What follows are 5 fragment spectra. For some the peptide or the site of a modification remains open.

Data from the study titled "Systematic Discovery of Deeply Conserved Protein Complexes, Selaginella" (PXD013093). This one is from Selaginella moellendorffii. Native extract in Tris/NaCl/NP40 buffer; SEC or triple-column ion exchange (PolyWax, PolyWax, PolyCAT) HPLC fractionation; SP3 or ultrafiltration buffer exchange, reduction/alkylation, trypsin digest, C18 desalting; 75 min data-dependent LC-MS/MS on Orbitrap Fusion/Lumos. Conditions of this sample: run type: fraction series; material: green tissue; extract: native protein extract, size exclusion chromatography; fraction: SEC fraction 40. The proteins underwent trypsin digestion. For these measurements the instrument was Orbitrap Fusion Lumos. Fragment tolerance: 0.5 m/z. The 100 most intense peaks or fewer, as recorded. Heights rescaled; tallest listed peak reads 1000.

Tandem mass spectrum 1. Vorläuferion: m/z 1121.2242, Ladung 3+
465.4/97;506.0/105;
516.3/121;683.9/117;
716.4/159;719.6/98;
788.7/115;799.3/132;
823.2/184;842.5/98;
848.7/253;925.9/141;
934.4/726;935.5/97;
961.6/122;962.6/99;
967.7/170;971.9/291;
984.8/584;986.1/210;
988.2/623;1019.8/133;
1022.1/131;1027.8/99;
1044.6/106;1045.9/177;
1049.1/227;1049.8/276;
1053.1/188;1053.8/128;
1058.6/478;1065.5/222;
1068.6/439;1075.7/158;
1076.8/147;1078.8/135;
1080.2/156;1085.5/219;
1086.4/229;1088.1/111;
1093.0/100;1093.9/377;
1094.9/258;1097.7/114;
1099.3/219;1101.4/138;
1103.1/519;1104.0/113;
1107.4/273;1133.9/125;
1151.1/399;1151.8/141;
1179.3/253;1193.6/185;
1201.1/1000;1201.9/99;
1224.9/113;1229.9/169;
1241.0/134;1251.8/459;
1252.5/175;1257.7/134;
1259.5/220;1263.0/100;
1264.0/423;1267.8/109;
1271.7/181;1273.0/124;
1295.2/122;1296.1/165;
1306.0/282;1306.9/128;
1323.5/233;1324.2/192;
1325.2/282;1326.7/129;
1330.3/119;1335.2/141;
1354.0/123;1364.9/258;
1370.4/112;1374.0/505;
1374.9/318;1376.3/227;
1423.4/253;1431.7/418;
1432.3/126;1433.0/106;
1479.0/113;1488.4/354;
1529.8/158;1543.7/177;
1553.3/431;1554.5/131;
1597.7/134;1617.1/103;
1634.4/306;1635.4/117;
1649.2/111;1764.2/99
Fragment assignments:
961.6  y10
934.4  y18^2
984.8  y19^2 +T
1058.6  y20^2 +F
1093.9  y21^2 +A
1151.1  y22^2 +L
1251.8  y24^2 +TT
1295.2  y25^2 +S
1374.0  y27^2 +TG
1431.7  y28^2 +D
1488.4  y29^2 +L
716.4  b6
1257.7  b23^2
1479.0  b28^2
516.3  y5-18
1201.1  y23^2 or b22^2
Match: WAELDTGSTTLAFTPLEQ(deam)HETAITGGVQTASK
Match probability: 80%
Lower-ranked matches: anything else (20%)

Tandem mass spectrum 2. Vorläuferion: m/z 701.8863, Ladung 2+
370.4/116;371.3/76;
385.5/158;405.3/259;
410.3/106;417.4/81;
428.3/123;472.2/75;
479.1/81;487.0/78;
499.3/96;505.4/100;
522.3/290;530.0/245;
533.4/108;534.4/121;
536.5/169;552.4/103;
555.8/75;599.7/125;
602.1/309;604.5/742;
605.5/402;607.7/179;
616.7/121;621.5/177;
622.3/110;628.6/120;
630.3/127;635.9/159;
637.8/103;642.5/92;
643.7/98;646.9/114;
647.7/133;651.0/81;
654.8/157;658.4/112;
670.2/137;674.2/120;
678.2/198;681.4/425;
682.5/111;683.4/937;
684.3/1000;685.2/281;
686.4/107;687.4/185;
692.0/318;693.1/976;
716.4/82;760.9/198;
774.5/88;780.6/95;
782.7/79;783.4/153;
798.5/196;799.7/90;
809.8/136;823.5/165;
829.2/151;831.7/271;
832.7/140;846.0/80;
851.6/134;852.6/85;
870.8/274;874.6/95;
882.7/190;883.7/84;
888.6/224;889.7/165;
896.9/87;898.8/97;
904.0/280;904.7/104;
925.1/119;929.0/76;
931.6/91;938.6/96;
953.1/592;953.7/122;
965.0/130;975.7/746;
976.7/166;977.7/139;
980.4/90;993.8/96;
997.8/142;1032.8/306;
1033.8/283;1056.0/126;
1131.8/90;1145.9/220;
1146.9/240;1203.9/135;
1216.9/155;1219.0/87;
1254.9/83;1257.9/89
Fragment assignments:
405.3  y3 +EEK
533.4  y4 +K
604.5  y5 +A
1032.8  y9
1145.9  y10 +L
1216.9  y11 +A
370.4  b4
499.3  b5 +E
798.5  b8 +SLV
997.8  b10 +AK
681.4  b7-18
780.6  b8-18
851.6  b9-18
692.0  prec-18^2
Match: NAALESLVAKEEK selected as M+1
Match probability: 98%
Share of listed intensity explained: 18%
Taxon: Selaginella moellendorffii
Order taken from the database: N1-A2, S6-V8, E11-K13

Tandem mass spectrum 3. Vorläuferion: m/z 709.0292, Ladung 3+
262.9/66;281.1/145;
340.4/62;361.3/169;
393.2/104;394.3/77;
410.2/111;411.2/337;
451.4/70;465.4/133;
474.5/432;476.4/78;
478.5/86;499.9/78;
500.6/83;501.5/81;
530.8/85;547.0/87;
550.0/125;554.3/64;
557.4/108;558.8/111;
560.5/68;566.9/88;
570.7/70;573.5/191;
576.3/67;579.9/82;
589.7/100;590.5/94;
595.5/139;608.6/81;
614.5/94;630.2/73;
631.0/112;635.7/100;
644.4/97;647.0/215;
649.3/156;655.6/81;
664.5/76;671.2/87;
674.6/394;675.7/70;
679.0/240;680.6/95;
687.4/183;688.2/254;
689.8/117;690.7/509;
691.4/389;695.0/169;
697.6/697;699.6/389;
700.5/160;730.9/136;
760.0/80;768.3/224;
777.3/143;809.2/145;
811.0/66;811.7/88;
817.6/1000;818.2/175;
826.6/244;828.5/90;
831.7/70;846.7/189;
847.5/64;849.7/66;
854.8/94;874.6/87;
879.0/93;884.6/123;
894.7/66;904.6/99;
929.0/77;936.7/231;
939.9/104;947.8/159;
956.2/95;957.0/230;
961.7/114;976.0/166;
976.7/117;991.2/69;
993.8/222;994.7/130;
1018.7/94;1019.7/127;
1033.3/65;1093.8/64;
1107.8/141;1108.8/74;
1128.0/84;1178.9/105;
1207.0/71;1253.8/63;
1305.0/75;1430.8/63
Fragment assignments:
361.3  y2 +WR
474.5  y3 +I
573.5  y4 +V
674.6  y5 +T
411.2  y6^2 +F
993.8  y8 +GD
1107.8  y9 +N
1178.9  y10 +A
811.7  y15^2
846.7  b9
947.8  b10 +T
1018.7  b11 +A
566.9  b12^2 +N
595.5  b13^2 +G
1305.0  b14 +D
777.3  b16^2 +FT
826.6  b17^2 +V
557.4  b6-18
828.5  b9-18
817.6  b17-18^2
476.4  a5
936.7  y7 or y17^2
675.7  y5 isotope
847.5  b9 isotope
994.7  y8 isotope
1108.8  y9 isotope
Match: PVGYSAISATANGDFTVIWR
Match probability: 99%
Share of listed intensity explained: 35%
Order taken from the database: P1-S5, A6-A9, W19-R20

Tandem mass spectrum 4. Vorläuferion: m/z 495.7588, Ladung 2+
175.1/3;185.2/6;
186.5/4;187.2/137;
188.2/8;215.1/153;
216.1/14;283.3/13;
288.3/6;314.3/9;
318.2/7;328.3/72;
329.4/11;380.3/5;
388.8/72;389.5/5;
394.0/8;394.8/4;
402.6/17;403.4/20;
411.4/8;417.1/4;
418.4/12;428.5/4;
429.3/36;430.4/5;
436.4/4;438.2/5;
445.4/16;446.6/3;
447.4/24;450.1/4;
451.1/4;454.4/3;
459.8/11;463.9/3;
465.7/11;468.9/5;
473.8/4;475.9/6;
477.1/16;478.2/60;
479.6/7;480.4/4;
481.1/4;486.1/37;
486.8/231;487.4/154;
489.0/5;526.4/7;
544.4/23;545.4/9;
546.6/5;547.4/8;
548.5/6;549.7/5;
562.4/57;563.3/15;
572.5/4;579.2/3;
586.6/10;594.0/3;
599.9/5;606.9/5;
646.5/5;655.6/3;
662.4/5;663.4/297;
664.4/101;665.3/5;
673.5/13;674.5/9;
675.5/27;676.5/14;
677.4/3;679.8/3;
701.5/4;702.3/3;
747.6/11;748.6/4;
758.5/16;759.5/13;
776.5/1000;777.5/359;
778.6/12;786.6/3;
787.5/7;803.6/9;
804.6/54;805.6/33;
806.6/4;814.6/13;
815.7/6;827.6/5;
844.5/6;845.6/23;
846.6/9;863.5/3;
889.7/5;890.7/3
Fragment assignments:
447.4  y4
562.4  y5 +D
663.4  y6 +T
776.5  y7 +L
388.8  y7^2
215.1  b2 +TL
328.3  b3 +L
187.2  a2
486.8  prec-18^2
563.3  y5 isotope
664.4  y6 isotope
777.5  y7 isotope
Match: TLLTDEGNK
Match probability: 99%
Share of listed intensity explained: 71%
Taxon: Selaginella moellendorffii
Order taken from the database: T1-L2, E6-K9

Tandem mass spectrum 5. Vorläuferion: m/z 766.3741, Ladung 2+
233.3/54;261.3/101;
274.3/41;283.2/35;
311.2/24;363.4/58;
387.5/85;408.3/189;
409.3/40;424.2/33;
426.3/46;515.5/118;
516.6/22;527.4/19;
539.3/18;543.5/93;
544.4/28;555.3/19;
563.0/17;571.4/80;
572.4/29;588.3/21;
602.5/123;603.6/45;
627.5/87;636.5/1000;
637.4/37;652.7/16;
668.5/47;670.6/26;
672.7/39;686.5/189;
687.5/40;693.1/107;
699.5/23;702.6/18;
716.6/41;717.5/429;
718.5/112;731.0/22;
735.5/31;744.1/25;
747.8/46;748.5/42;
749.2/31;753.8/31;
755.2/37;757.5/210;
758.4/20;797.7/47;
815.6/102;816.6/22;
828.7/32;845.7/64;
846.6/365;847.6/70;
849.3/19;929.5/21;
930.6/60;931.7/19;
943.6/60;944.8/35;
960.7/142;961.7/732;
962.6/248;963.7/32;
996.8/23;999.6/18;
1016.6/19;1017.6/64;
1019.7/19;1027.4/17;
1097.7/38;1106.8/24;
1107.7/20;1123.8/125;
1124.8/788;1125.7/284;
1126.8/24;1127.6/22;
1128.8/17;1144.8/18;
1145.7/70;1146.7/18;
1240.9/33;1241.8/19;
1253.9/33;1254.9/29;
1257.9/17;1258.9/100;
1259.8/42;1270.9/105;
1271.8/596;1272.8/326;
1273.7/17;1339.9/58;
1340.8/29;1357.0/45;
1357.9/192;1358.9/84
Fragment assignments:
274.3  y2 +VR
387.5  y3 +L
515.5  y4 +Q
602.5  y5 +S
717.5  y6 +N(deam)
846.6  y7 +E
961.7  y8 +D
1124.8  y9 +Y
1271.8  y10 +F
636.5  y10^2
693.1  y11^2 +L
261.3  b2 +FL
408.3  b3 +F
571.4  b4 +Y
686.5  b5 +D
815.6  b6 +E
930.6  b7 +N(deam)
1017.6  b8 +S
1145.7  b9 +Q
1258.9  b10 +L
1357.9  b11 +V
699.5  y6-18
828.7  y7-18
943.6  y8-18
627.5  y10-18^2
668.5  b5-18
999.6  b8-18
233.3  a2
543.5  a4
757.5  prec-18^2
409.3  b3 isotope
516.6  y4 isotope
572.4  b4 isotope
603.6  y5 isotope
687.5  b5 isotope
718.5  y6 isotope
816.6  b6 isotope
847.6  y7 isotope
931.7  b7 isotope
944.8  y8-18 isotope
962.6  y8 isotope
1125.7  y9 isotope
1146.7  b9 isotope
1259.8  b10 isotope
1272.8  y10 isotope
1358.9  b11 isotope
Match: FLFYDEN(deam)SQLVR
Match probability: 90%
Lower-ranked matches: FLFYDENSQ(deam)LVR (5%)
Share of listed intensity explained: 80%
Taxon: Selaginella moellendorffii
Order taken from the database: none